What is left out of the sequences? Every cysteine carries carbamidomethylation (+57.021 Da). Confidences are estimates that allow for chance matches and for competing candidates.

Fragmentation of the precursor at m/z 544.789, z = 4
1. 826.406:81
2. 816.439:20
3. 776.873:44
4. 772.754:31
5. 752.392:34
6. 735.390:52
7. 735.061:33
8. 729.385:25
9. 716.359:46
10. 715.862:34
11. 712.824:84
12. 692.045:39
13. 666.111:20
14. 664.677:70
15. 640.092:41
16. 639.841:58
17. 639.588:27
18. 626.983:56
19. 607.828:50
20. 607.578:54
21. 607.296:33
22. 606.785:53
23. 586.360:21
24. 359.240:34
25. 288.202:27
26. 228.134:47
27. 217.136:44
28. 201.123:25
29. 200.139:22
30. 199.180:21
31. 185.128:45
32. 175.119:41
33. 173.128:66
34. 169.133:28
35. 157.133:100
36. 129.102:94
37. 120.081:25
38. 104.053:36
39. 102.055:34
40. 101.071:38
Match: ALINLVKPDDRDPYYLDR
Match probability: 90%
Theoretical neutral mass: 2175.1324 Da; Cleavages seen: 7 of 17; Neutral mass: 2175.127 Da; Order not shown by the fragments: A1-L2, N4-V6, P8-D9, D10-D12, P13-D17
Identified fragments: 157.133 a2, 175.119 y1, 185.128 b2, 606.785 y9^2, 626.983 y15^3, 664.677 y16^3, 712.824 y11^2, 776.873 y12^2, 826.406 y6

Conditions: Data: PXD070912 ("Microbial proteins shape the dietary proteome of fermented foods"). Metaproteomic survey of 17 fermented foods, each analysed in triplicate, to measure how much microbial protein contributes to the food proteome. This subset holds three tempeh runs. The sample: material: tempeh; extract: SDS lysate, S-Trap tryptic peptides. Digestion enzyme: trypsin. The spectra come from Orbitrap Exploris 480, and fragmentation was by HCD.